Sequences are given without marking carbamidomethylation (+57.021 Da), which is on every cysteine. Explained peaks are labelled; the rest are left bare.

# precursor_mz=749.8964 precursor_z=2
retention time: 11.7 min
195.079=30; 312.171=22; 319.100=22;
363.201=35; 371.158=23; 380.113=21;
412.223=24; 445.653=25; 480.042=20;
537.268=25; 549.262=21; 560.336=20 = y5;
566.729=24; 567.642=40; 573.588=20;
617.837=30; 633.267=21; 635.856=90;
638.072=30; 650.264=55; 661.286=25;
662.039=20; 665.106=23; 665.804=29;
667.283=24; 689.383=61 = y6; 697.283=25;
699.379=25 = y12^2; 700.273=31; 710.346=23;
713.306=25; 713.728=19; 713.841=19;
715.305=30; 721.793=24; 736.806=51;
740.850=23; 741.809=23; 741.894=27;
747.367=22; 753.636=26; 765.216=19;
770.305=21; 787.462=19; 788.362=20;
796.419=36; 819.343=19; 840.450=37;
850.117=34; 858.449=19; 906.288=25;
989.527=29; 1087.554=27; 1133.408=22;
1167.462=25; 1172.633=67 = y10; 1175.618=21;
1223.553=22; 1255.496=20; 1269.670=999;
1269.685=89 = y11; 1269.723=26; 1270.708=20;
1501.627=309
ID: TQPPSWLELQATK (prob. 0.90)
Elemental formula: C68H107N17O21
Calculated mass: 1497.7827 Da
Precursor mass error: -3.0 ppm
Intensity explained: 8%
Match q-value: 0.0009
From protein: Unconventional myosin-VIIa (Myo7a, P97479)
Protein positions: 1241-1253
Protein's organism: Mus musculus
Order taken from the database: P4-L7, L9-K13

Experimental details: This one is from Mus musculus. Proteins were subjected to digestion with trypsin. Tandem mass spectra were obtained on timsTOF Pro.